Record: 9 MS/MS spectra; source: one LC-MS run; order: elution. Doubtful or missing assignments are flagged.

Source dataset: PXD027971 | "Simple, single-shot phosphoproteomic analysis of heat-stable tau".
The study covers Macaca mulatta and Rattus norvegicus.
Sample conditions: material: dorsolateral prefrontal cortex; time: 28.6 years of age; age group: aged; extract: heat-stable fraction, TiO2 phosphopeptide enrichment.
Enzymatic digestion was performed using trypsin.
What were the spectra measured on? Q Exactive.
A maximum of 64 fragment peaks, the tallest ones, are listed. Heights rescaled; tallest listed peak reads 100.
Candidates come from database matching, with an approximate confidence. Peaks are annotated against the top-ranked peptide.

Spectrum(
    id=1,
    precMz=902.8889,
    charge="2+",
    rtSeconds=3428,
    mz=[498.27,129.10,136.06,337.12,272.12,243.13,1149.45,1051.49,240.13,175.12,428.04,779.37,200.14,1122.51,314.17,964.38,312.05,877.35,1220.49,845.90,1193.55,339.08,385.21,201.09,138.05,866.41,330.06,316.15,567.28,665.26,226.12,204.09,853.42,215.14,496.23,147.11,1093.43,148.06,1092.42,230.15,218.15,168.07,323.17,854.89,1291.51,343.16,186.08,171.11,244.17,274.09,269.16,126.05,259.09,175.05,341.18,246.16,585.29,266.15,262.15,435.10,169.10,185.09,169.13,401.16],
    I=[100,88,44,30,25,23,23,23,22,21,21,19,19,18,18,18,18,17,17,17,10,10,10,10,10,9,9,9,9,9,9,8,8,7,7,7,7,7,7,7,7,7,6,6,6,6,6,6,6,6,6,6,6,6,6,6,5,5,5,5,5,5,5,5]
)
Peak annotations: 175.12 -> y1 | 185.09 -> internal SP | 201.09 -> internal EA | 215.14 -> a2 | 243.13 -> b2 | 272.12 -> internal EAA | 314.17 -> b3 | 343.16 -> internal AAEA | 385.21 -> b4 | 498.27 -> y4 | 585.29 -> b6 | 665.26 -> y5 | 779.37 -> y7-H3PO4 | 866.41 -> y8-H3PO4 | 877.35 -> y7 | 964.38 -> y8 | 1149.45 -> y11 | 1193.55 -> y13-H3PO4 | 1220.49 -> y12
Match: LEAAEAAGGASPDS[Phospho]PPER
Confidence in the match: very strong, 99%
Modifications: phosphorylation on S14; Monoisotopic mass: 1803.7676 Da; Measured neutral mass: 1803.763 Da; Order taken from the database: L1-E2, E5-A6, G8-A10, P12-D13, P15-E17

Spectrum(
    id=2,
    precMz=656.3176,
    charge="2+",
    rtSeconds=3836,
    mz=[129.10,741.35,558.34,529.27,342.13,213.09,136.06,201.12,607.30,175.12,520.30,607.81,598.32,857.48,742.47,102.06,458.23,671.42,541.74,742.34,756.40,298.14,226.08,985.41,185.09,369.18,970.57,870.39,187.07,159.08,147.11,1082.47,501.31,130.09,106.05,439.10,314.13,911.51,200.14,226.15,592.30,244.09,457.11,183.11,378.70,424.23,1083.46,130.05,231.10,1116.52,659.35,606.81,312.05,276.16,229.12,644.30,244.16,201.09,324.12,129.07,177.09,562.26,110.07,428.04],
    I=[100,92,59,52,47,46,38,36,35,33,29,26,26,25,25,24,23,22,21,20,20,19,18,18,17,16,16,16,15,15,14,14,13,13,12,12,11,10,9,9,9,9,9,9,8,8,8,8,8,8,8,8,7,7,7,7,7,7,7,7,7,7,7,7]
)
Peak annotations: 129.10 -> y1-H2O | 130.09 -> y1-NH3 | 147.11 -> y1 | 244.09 -> b3-H3PO4 | 501.31 -> y4 | 520.30 -> y10-H3PO4++ | 558.34 -> y5 | 671.42 -> y6 | 857.48 -> y8 | 970.57 -> y9
Match: SSS[Phospho]LDALGPTRK
Confidence in the match: moderate, 70%
Competing matches: S[Phospho]SSLDALGPTRK (very weak, 20%); SS[Phospho]SLDALGPTRK (very weak, 5%)
The doubt is over which residue is modified.
Measured neutral mass: 1310.621 Da
Likely also present: DLPDEPDAPADR/2 at m/z 655.80, with 175.12 -> y1 | 229.12 -> b2 | 458.23 -> y4 | 529.27 -> y5 | 644.30 -> y6 | 741.35 -> y7 | 870.39 -> y8 | 1082.47 -> y10

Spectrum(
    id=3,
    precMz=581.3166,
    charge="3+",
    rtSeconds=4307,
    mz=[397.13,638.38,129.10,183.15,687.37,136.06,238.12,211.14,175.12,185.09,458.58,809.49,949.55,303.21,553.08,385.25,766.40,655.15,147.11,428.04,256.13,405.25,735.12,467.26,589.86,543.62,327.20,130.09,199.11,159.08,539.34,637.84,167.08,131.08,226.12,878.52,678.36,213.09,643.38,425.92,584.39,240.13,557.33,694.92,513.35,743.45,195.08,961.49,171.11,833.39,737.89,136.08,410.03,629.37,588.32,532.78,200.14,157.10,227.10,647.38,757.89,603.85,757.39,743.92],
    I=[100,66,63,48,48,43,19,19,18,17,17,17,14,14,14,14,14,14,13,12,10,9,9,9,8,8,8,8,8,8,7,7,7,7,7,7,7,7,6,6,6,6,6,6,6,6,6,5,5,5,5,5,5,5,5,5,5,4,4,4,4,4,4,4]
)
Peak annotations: 131.08 -> a2 | 159.08 -> b2 | 175.12 -> y1 | 238.12 -> b3-H2O | 256.13 -> b3 | 327.20 -> internal PTK | 385.25 -> y3 | 405.25 -> y7++ | 513.35 -> y4 | 539.34 -> y10-H3PO4++ | 584.39 -> y5 | 588.32 -> y10++ | 589.86 -> y11-H3PO4++ | 638.38 -> y12-H3PO4++ | 678.36 -> y12-H2O++ | 687.37 -> y12++ | 694.92 -> y13-H3PO4++ | 743.45 -> y14-H3PO4++ | 743.92 -> y13++ | 809.49 -> y7 | 878.52 -> y8-H3PO4 | 949.55 -> y9-H3PO4
Match: ASPLPTKAS[Phospho]PQAKPLR
Confidence in the match: very strong, 99%
Modifications: phosphorylation on S9; Monoisotopic mass: 1740.9288 Da; Measured neutral mass: 1740.928 Da; Order taken from the database: A1-S2, P5-T6, K7-S9, P10-Q11, P14-L15

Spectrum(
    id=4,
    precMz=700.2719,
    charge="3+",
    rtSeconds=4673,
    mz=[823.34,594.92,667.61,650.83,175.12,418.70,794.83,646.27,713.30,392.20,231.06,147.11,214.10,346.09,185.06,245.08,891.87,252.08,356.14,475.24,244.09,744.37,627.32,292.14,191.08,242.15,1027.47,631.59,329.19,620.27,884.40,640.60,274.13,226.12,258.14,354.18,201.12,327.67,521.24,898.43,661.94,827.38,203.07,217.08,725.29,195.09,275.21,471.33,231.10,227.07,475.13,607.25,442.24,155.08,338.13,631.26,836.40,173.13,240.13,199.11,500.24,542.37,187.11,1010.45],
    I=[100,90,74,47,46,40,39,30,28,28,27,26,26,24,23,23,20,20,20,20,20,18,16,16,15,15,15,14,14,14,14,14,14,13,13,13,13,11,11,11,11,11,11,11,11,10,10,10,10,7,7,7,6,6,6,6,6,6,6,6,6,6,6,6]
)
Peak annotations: 155.08 -> b2-CH4SO | 175.12 -> y1 | 191.08 -> a2 | 292.14 -> b3-CH4SO | 327.67 -> y5++ | 338.13 -> b3-H2O | 356.14 -> b3 | 392.20 -> y6++ | 521.24 -> y8++ | 620.27 -> y10-H3PO4++ | 667.61 -> parent-H3PO4+++ | 713.30 -> y12-H3PO4++ | 794.83 -> y13-H3PO4++ | 823.34 -> y14-H3PO4++ | 891.87 -> y15-H3PO4++
Match: M[Oxidation]AHGYGEES[Phospho]EEERGHER
Confidence in the match: strong, 95%
Modifications: oxidation on M1 and phosphorylation on S9; Monoisotopic mass: 2097.7848 Da; Measured neutral mass: 2097.794 Da; Order taken from the database: M1-H3, G4-S9, R13-E16

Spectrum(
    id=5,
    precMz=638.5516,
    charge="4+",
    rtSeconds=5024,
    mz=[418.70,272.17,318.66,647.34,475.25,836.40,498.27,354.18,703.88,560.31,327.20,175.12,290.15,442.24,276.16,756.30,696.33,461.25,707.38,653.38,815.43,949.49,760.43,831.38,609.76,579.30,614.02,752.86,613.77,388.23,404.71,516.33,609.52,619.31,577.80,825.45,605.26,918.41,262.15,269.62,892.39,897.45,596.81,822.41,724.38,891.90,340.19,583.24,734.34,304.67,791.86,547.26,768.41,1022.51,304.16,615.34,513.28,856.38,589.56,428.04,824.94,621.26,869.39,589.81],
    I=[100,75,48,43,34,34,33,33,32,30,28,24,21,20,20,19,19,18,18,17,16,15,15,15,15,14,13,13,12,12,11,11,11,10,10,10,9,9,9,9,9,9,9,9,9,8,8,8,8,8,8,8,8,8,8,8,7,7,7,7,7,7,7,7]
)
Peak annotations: 175.12 -> y1 | 272.17 -> y2 | 290.15 -> b5++ | 318.66 -> b6++ | 354.18 -> b7++ | 418.70 -> b8++ | 442.24 -> b4 | 475.25 -> b9++ | 498.27 -> y10-H3PO4++ | 547.26 -> y10++ | 579.30 -> b5 | 696.33 -> y13-H3PO4++ | 752.86 -> y14-H3PO4++ | 836.40 -> b8 | 949.49 -> b9
Match: ARVDHGAEIITQS[Phospho]PGRSSVAS[Phospho]PR
Confidence in the match: strong, 85%
Competing matches: ARVDHGAEIIT[Phospho]QSPGRSSVAS[Phospho]PR (very weak, 5%)
The doubt is over which residue is modified.
Modifications: phosphorylation on S13 and phosphorylation on S21; Monoisotopic mass: 2550.1741 Da; Measured neutral mass: 2550.177 Da; Order taken from the database: A1-D4, I10-S13, P14-S21

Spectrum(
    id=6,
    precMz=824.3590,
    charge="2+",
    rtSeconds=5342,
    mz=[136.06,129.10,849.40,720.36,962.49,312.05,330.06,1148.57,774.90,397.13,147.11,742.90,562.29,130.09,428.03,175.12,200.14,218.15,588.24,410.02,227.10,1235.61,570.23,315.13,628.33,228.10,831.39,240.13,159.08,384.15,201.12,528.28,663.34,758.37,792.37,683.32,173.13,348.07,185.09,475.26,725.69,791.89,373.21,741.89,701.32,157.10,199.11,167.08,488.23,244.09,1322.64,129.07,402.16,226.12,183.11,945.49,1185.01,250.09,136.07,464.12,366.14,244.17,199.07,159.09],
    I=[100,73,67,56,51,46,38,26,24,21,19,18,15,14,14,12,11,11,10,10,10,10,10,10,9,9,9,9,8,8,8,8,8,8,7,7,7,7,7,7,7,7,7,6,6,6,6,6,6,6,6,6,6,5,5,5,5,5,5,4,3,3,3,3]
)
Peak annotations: 159.08 -> b2 | 159.09 -> imm W | 175.12 -> y1 | 228.10 -> b3-H3PO4 | 315.13 -> b4-H3PO4 | 402.16 -> b5-H3PO4 | 475.26 -> y4 | 562.29 -> y5 | 588.24 -> b6-H3PO4 | 663.34 -> y6 | 701.32 -> b7-H3PO4 | 720.36 -> y7 | 831.39 -> y8-H2O | 849.40 -> y8 | 962.49 -> y9 | 1148.57 -> y10 | 1235.61 -> y11 | 1322.64 -> y12
Match: SAS[Phospho]SSWLEGTSTQAR
Confidence in the match: moderate, 65%
Competing matches: S[Phospho]ASSSWLEGTSTQAR (very weak, 15%); SASS[Phospho]SWLEGTSTQAR (very weak, 10%)
The doubt is over which residue is modified.
Measured neutral mass: 1646.703 Da

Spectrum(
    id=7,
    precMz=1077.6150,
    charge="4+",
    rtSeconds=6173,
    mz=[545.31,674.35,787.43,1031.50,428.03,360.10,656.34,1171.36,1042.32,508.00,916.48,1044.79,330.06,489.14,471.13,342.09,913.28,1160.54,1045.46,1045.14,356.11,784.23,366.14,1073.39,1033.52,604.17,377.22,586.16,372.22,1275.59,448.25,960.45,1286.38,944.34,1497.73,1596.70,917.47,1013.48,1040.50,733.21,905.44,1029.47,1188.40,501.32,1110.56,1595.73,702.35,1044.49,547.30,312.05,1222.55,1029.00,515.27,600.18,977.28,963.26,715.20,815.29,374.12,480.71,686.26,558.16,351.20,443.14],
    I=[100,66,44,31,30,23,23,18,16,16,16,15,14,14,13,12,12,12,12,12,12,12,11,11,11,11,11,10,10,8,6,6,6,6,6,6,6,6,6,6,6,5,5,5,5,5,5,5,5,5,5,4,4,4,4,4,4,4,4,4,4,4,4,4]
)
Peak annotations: 342.09 -> internal EDD-H2O | 356.11 -> internal DEE-H2O | 360.10 -> internal EDD | 374.12 -> internal DEE | 377.22 -> y3 | 448.25 -> y4 | 489.14 -> internal EEDD | 545.31 -> y5 | 656.34 -> y6-H2O | 674.35 -> y6 | 686.26 -> b6-H3PO4 | 784.23 -> b6 | 787.43 -> y7 | 815.29 -> b7-H3PO4 | 913.28 -> b7 | 916.48 -> y8 | 944.34 -> b8-H3PO4 | 1013.48 -> y9-H2O | 1031.50 -> y9 | 1042.32 -> b8 | 1073.39 -> b9-H3PO4 | 1160.54 -> y10 | 1171.36 -> b9 | 1188.40 -> b10-H3PO4 | 1286.38 -> b10
Match: KEDS[Phospho]DEEEEDDS[Phospho]EEDDEDDEDEDEDEDEIEPAVMK
Confidence in the match: strong, 90%
Modifications: phosphorylation on S4 and phosphorylation on S12; Monoisotopic mass: 4306.3997 Da; Measured neutral mass: 4306.431 Da; Order taken from the database: K1-E6, D11-D25, V33-K35

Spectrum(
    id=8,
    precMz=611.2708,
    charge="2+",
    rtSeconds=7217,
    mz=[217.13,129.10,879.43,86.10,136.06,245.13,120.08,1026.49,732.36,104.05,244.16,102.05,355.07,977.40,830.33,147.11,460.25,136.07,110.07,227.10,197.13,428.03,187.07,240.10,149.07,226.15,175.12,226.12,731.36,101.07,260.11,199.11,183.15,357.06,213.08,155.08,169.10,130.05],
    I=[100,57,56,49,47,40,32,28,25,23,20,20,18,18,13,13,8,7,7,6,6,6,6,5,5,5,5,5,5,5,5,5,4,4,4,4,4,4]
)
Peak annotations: 120.08 -> imm F | 129.10 -> y1-H2O | 147.11 -> y1 | 217.13 -> a2 | 226.15 -> y2-H2O | 244.16 -> y2 | 245.13 -> b2 | 460.25 -> y4-H3PO4 | 732.36 -> y7-H3PO4 | 830.33 -> y7 | 879.43 -> y8-H3PO4 | 977.40 -> y8 | 1026.49 -> y9-H3PO4
Match: PFFGNTFS[Phospho]PK
Confidence in the match: strong, 95%
Modifications: phosphorylation on S8; Monoisotopic mass: 1220.5267 Da; Measured neutral mass: 1220.527 Da; Order taken from the database: P1-F2, G4-S8

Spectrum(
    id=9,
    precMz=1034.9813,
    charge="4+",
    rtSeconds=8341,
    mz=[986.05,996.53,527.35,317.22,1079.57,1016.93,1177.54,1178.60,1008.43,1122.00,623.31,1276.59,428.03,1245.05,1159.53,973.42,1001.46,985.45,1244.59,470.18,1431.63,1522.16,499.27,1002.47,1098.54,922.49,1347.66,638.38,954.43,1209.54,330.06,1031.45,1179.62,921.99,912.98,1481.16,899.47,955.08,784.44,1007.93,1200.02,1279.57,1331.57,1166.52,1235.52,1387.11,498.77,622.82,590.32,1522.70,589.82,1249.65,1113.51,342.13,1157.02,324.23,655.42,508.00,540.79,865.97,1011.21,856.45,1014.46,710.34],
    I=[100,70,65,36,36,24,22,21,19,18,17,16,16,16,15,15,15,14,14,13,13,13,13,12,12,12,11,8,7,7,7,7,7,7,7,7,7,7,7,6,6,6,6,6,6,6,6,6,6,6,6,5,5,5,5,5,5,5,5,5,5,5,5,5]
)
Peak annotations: 317.22 -> y3 | 324.23 -> internal PIL | 342.13 -> internal PDE | 470.18 -> internal PDEQ | 498.77 -> y9++ | 527.35 -> y5 | 589.82 -> y11-H3PO4++ | 590.32 -> y11-H3PO4++ 13C | 623.31 -> b5 | 638.38 -> y6-NH3 | 655.42 -> y6 | 710.34 -> b6 | 784.44 -> y7 | 899.47 -> y8 | 954.43 -> b27+++ | 973.42 -> b17++ | 996.53 -> y9 | 1007.93 -> b18-H2O++ | 1008.43 -> b18-NH3++ | 1016.93 -> b18++ | 1079.57 -> y10-H3PO4 | 1122.00 -> b20++ | 1157.02 -> b21-NH3++ | 1159.53 -> y10-H2O | 1177.54 -> y10 | 1200.02 -> b22-H2O++ | 1209.54 -> y23-H2O++ | 1279.57 -> b24-NH3++ | 1331.57 -> b25++ | 1347.66 -> y12 | 1387.11 -> b26-NH3++
Match: KHEEVSQFKEEGDASEDSPLSSASSQAVT[Phospho]PDEQPILGK
Confidence in the match: strong, 90%
Modifications: phosphorylation on T29; Monoisotopic mass: 4135.8747 Da; Measured neutral mass: 4135.896 Da; Order taken from the database: K1-V5, Q7-D17, P19-L20, S21-S25, P34-I35, L36-K38